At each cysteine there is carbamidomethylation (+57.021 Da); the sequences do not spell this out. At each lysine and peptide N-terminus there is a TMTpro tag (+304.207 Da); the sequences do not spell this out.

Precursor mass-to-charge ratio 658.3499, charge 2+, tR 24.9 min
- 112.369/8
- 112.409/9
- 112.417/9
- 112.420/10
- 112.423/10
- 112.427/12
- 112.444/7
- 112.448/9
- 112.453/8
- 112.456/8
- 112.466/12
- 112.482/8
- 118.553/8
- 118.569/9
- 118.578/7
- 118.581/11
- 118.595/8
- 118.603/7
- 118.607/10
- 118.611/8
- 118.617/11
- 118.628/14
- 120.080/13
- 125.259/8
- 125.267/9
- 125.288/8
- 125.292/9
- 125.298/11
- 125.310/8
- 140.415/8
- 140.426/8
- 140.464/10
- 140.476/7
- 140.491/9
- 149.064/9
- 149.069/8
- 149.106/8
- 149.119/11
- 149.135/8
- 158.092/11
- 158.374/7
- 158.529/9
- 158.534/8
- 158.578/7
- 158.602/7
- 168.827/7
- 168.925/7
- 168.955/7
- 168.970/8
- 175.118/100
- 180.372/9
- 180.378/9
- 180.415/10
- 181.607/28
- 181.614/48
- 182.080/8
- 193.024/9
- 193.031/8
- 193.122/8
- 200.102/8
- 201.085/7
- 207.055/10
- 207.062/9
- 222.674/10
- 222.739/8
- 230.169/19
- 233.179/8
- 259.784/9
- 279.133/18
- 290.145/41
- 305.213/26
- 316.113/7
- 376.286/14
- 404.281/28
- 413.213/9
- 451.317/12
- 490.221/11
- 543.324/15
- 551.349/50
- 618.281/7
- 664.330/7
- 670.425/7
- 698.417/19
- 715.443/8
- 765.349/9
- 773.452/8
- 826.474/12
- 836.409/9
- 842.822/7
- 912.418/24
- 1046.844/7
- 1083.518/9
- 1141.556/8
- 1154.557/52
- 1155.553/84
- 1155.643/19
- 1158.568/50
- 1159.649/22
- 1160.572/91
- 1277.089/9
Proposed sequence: VFFQAEDR [99%]
Theoretical neutral mass: 1314.6893 Da | Precursor mass error: -3.1 ppm | Share of listed intensity explained: 26% | Bonds covered: 6 of 7 | From protein: Activator of basal transcription 1 (ABT1, Q9ULW3) | Taxon: Homo sapiens | Neutral mass: 1314.685 Da
Fragment assignments: 175.12 (y1), 551.35 (b2), 290.15 (y2), 404.28 (b1), 305.21 (whole tag), 912.42 (y7), 698.42 (b3), 376.29 (a1), 120.08 (imm F), 826.47 (b4), 490.22 (y4), 158.09 (y1-NH3), 765.35 (y6), 316.11 (int(AED)), 618.28 (y5), 670.43 (a3)

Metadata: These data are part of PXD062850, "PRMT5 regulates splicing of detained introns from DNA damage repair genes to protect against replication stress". The sample was obtained from Homo sapiens. Recorded for this sample: material: Merkel cell carcinoma cells. The digestion used trypsin. The peptide ions were fragmented by HCD; the mass spectrometer was Orbitrap Eclipse.